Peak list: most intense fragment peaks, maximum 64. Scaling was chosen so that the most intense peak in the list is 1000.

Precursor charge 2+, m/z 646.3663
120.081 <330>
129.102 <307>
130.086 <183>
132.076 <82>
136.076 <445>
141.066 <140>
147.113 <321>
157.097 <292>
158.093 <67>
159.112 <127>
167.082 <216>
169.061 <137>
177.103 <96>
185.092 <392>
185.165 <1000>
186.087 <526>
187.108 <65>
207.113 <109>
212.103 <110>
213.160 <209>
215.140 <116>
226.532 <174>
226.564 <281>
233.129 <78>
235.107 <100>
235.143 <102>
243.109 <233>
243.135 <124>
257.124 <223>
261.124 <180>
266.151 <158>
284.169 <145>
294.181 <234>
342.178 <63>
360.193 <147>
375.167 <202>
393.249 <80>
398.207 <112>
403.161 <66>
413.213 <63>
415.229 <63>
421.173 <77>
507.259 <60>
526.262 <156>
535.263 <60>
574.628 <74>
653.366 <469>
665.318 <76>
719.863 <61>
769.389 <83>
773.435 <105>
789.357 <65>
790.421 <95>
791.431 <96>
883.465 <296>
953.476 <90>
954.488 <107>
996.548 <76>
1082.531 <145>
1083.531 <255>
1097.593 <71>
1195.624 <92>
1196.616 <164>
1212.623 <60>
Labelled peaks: 147.11 y1 +K; 243.14 b2 +LE; 129.10 y1-H2O; 130.09 y1-NH3; 215.14 a2; 136.08 immonium Y
Rank 1: LEYLTLAVGNAK (low)
Another precursor seems to contribute: ANAYVGFDTITQQIEHK (3+, m/z 645.66): 186.09 b2; 257.12 b3; 284.17 y2; 413.21 y3; 883.47 y7; 996.55 y8; 1097.59 y9; 1212.62 y10

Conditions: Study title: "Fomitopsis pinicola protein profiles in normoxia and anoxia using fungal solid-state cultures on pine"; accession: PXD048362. Species of origin: Fomitopsis pinicola. Proteins were proteolysed with trypsin. For these measurements the instrument was Orbitrap Exploris 480.